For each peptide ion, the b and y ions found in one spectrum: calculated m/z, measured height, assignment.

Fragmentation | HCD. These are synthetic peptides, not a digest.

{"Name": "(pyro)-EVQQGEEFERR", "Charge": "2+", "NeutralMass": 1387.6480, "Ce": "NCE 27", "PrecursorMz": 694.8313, "Mz": [339.166, 331.220, 175.119, 368.690, 524.246, 1214.544, 607.331, 467.225, 653.289, 461.723, 525.752, 736.374, 782.332, 211.108, 589.781, 922.438, 433.212, 460.263, 929.400], "i": [100, 97, 81, 50, 46, 46, 42, 37, 32, 31, 28, 26, 26, 18, 18, 12, 8, 8, 6], "ann": ["b3", "y2", "y1", "y5(2+)", "b5", "b10", "y4", "b4", "b6", "y7(2+)", "y8(2+)", "y5", "b7", "b2", "y9(2+)", "y7", "y6(2+)", "y3", "b8"]}

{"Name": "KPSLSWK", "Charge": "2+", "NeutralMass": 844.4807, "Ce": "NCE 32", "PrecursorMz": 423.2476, "Mz": [717.393, 420.224, 620.340, 333.192, 147.113, 359.200, 699.382, 533.308, 226.155, 513.303, 313.187, 426.271], "i": [100, 25, 25, 20, 18, 18, 11, 10, 7, 6, 2, 2], "ann": ["y6", "y3", "y5", "y2", "y1", "y6(2+)", "b6", "y4", "b2", "b5", "b3", "b4"]}

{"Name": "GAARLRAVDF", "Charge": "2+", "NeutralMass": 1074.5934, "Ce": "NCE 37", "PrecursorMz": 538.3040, "Mz": [455.764, 166.086, 281.113, 129.066, 313.198, 398.251, 720.404, 348.717, 200.103, 356.204, 607.320], "i": [100, 50, 26, 20, 18, 12, 12, 8, 6, 4, 4], "ann": ["b9(2+)", "y1", "y2", "b2", "b6(2+)", "b8(2+)", "y6", "b7(2+)", "b3", "b4", "y5"]}

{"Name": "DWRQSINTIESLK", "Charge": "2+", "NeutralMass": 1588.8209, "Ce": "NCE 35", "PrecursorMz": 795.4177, "Mz": [737.904, 147.113, 347.229, 1001.480, 260.197, 501.244, 786.389, 476.271, 1243.607, 900.432, 1114.564, 1330.639, 458.215, 302.114, 450.720, 1004.562, 589.356, 804.446, 1443.723, 557.786, 586.273, 622.307, 644.865, 673.305, 690.403, 1132.621, 917.530, 665.823], "i": [100, 66, 51, 41, 35, 31, 27, 26, 22, 19, 17, 16, 9, 7, 7, 7, 6, 6, 6, 5, 5, 5, 5, 5, 4, 4, 3, 2], "ann": ["y12(2+)", "y1", "y3", "b8", "y2", "b8(2+)", "b6", "y4", "b10", "b7", "b9", "b11", "b3", "b2", "b7(2+)", "y9", "y5", "y7", "b12", "b9(2+)", "b4", "b10(2+)", "y11(2+)", "b5", "y6", "y10", "y8", "b11(2+)"]}